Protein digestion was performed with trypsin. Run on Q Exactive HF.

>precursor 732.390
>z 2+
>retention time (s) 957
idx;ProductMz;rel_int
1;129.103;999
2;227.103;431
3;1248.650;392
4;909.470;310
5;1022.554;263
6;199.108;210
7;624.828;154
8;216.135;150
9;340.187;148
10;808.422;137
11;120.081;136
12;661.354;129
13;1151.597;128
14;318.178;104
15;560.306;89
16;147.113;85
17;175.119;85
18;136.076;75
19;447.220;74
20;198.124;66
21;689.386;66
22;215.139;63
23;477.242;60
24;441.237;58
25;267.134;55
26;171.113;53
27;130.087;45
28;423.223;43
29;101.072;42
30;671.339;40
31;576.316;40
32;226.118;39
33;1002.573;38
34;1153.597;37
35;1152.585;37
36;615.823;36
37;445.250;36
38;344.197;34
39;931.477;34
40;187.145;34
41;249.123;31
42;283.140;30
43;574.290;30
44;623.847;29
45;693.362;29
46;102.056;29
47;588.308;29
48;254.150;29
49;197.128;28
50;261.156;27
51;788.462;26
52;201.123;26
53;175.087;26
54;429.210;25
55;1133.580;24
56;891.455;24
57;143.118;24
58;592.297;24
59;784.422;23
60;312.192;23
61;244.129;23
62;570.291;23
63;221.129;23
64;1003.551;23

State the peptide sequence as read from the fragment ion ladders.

Precursor (2+) at m/z 732.390: neutral mass 1462.765 Da.

Reading from the C-terminal end, the y series starts at water plus a proton (19.018):
y1 147.113: +128.095 = K
y2 261.156: +114.043 = N
y3 318.178: +57.022 = G
y4 447.220: +129.042 = E
y5 560.306: +113.086 = L/I
y6 661.354: +101.048 = T
y7 808.422: +147.068 = F
y8 909.470: +101.048 = T
y9 1022.554: +113.084 = L/I
y10 1151.597: +129.043 = E
y11 1248.650: +97.053 = P
Remainder from the last y ion to MH+: 215.12 = tentatively K + S, order unknown

The steps fix [215.12 Da]PELTFTLEGNK, where a mass stands for residues that they leave open. L is written for L/I.

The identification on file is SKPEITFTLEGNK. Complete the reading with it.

215.12 = SK (calculated 215.127)
Total: 1462.767 Da calculated, 1462.765 Da from the precursor.

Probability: 99%
Ions assigned: 102.056: E immonium, 120.081: F immonium, 129.103: y1-H2O, 130.087: y1-NH3, 147.113: y1, 187.145: internal-IT-CO, 197.128: internal-IT-H2O, 198.124: b2-H2O, 199.108: b2-NH3, 215.139: internal-IT, 216.135: b2, 221.129: internal-TF-CO, 227.103: internal-PE, 244.129: y2-NH3, 249.123: internal-TF, 261.156: y2, 318.178: y3, 340.187: internal-PEI, 429.210: y4-H2O, 441.237: internal-PEIT, 447.220: y4, 560.306: y5, 588.308: internal-PEITF, 615.823: y11-H2O(2+), 624.828: y11(2+), 661.354: y6, 808.422: y7, 891.455: y8-H2O, 909.470: y8, 1022.554: y9, 1133.580: y10-H2O, 1151.597: y10, 1248.650: y11